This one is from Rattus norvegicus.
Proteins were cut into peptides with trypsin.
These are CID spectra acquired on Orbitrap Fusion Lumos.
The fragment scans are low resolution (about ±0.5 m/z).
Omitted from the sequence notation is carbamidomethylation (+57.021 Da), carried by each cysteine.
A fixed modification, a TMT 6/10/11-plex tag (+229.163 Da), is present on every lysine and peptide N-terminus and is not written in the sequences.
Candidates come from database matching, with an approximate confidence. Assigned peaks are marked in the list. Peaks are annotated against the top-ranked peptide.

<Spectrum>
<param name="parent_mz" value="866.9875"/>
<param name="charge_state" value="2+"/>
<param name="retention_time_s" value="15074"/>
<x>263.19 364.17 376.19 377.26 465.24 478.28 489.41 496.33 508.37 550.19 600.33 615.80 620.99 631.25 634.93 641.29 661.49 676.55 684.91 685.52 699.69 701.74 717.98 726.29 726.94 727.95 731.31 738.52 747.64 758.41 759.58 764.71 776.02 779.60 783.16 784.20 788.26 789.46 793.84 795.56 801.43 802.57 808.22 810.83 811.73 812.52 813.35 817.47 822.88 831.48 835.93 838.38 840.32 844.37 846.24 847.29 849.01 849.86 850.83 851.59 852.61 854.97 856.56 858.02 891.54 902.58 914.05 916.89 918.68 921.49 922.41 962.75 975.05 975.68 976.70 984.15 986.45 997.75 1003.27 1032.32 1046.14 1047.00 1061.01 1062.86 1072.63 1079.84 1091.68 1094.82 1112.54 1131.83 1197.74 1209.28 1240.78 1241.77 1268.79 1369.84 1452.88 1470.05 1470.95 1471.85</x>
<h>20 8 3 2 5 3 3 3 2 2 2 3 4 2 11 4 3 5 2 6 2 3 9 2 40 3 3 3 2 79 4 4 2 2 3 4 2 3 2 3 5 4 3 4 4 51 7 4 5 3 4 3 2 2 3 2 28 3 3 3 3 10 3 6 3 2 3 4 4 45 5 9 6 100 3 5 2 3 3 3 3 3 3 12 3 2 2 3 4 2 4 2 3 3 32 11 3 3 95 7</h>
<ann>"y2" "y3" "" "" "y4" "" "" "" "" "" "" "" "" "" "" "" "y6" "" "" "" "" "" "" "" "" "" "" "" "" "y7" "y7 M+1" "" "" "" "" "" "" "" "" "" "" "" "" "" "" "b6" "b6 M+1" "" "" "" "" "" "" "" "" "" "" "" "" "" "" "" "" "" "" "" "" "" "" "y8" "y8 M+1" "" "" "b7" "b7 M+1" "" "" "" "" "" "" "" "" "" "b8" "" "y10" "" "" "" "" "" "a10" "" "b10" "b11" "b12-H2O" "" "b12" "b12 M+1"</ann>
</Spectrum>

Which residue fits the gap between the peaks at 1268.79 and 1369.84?
gap=101.05; residue=threonine (T); residue mass=101.05

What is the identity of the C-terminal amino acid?
That is phenylalanine (F).

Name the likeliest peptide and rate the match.
IDIAGIYPPVTTPF (near certain, 99%)

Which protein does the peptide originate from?
4-hydroxy-2-oxoglutarate aldolase, mitochondrial (Hoga1, A6JHA2), residues 27 to 40.